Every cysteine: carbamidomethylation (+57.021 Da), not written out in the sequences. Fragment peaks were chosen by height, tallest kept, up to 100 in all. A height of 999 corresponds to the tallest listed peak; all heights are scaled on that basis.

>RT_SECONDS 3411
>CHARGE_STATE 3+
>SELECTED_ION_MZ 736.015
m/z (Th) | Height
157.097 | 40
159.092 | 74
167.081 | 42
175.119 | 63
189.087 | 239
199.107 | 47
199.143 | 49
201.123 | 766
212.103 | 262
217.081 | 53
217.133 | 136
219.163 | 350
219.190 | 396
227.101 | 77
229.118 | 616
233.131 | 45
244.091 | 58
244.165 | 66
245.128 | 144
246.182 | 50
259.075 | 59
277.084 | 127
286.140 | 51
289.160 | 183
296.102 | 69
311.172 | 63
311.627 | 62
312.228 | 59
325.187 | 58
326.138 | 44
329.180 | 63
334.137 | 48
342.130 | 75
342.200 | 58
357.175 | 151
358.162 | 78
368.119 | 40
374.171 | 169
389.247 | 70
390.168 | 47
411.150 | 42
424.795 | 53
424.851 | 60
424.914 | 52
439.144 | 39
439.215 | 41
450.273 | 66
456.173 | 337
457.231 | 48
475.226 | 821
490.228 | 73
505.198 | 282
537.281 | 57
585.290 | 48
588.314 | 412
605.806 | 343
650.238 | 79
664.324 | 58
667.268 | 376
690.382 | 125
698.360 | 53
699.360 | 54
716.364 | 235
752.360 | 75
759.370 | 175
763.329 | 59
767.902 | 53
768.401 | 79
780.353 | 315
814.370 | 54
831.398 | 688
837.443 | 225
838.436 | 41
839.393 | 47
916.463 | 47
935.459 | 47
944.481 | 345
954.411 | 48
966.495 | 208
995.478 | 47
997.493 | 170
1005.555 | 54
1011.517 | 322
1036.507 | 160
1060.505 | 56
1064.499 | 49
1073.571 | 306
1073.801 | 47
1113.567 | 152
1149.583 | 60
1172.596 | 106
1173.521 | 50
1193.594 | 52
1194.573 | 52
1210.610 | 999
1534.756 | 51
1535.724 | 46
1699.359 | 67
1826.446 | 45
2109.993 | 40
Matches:
- DTPEDNPNIPFEFTAENKK | 90%
Explained intensity: 32%; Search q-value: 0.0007; Protein match: GH08937p (ND-24, Q7JYN2); Position in protein: 63-81; Observed mass: 2205.023 Da; Residues the ladder does not order: D1-T2, P3-N6, P7-I9, T14-E16, N17-K19
Assignments:
mz,ion
189.087,a2
217.081,b2
286.140,a3
325.187,int. PNI
342.130,int. PED
374.171,int. PFE
389.247,y3
456.173,int. PEDN
475.226,y8-NH3++
605.806,y10++
667.268,int. PEDNPN
690.382,y6
767.902,y13++
768.401,y13++ isotope
837.443,y7
966.495,y8
995.478,y17++
1113.567,y9
1193.594,y10-NH3
1210.610,y10

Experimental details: Taxon: Drosophila melanogaster. Sample conditions: material: flight muscle. The proteins had been digested by trypsin. Spectra were recorded on Q Exactive HF using HCD fragmentation.